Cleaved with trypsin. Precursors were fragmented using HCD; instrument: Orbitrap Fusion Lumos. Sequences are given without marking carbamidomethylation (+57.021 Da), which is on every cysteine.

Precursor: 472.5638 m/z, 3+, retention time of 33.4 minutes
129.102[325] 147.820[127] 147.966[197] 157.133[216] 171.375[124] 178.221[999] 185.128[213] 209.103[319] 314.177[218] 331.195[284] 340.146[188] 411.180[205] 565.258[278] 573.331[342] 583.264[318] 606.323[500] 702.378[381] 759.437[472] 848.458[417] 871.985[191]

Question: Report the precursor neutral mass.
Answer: 1414.670 Da = 3 × (m/z − 1.00728).

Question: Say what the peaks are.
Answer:
331.195,y3
573.331,y4
702.378,y5
209.103,b2
340.146,b3
411.180,b4
583.264,b6
129.102,y1-H2O
314.177,y3-NH3
565.258,b6-H2O

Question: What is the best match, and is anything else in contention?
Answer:
1. AHMAATMEK[GG]SPK (high, 99%)